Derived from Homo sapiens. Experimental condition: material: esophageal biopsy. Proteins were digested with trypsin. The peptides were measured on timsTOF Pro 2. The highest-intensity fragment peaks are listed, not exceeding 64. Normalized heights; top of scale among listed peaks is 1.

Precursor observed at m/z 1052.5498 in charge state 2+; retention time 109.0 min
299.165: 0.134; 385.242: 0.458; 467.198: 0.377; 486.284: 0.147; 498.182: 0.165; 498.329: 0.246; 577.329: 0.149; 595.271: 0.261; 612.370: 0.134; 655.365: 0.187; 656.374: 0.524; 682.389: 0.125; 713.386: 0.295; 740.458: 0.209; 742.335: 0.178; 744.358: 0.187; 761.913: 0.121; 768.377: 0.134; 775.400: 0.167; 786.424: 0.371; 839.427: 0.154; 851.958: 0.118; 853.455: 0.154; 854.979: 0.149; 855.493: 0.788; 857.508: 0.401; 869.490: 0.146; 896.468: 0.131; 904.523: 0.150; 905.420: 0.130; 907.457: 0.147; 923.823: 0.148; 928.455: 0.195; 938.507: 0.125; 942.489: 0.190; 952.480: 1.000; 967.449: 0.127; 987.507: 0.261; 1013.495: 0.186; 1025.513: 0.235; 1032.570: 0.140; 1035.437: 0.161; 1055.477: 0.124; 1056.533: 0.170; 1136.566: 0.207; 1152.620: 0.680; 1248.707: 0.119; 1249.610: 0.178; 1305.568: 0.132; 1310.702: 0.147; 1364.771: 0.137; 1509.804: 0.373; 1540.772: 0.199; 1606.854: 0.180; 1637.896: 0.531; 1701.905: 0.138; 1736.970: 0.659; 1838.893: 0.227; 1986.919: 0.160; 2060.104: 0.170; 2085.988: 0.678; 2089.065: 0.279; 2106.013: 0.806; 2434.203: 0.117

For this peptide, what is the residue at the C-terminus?
It is tyrosine (Y).

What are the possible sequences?
TIVAINKDPEAPIFQVADY
Conf.: 99%
Runners-up: none

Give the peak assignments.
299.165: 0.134 none; 385.242: 0.458 b4; 467.198: 0.377 none; 486.284: 0.147 none; 498.182: 0.165 none; 498.329: 0.246 b5; 577.329: 0.149 none; 595.271: 0.261 y5; 612.370: 0.134 b6; 655.365: 0.187 none; 656.374: 0.524 int(PIFQVA); 682.389: 0.125 none; 713.386: 0.295 none; 740.458: 0.209 b7; 742.335: 0.178 y6; 744.358: 0.187 none; 761.913: 0.121 none; 768.377: 0.134 none; 775.400: 0.167 none; 786.424: 0.371 none; 839.427: 0.154 none; 851.958: 0.118 none; 853.455: 0.154 none; 854.979: 0.149 none; 855.493: 0.788 b8; 857.508: 0.401 none; 869.490: 0.146 none; 896.468: 0.131 none; 904.523: 0.150 none; 905.420: 0.130 none; 907.457: 0.147 none; 923.823: 0.148 none; 928.455: 0.195 none; 938.507: 0.125 none; 942.489: 0.190 none; 952.480: 1.000 y8; 967.449: 0.127 none; 987.507: 0.261 none; 1013.495: 0.186 none; 1025.513: 0.235 none; 1032.570: 0.140 none; 1035.437: 0.161 none; 1055.477: 0.124 none; 1056.533: 0.170 none; 1136.566: 0.207 none; 1152.620: 0.680 b11; 1248.707: 0.119 none; 1249.610: 0.178 y11; 1305.568: 0.132 none; 1310.702: 0.147 none; 1364.771: 0.137 none; 1509.804: 0.373 b14; 1540.772: 0.199 none; 1606.854: 0.180 none; 1637.896: 0.531 b15; 1701.905: 0.138 none; 1736.970: 0.659 b16; 1838.893: 0.227 none; 1986.919: 0.160 none; 2060.104: 0.170 none; 2085.988: 0.678 none; 2089.065: 0.279 none; 2106.013: 0.806 none; 2434.203: 0.117 none

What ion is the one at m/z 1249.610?
For m/z 1249.610, the assignment is y11: the last 11 residues (PEAPIFQVADY), charge 1+.

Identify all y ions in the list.
y5, y6, y8 and y11.

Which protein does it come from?
Electron transfer flavoprotein subunit alpha, mitochondrial (ETFA, P13804), residues 295 to 313.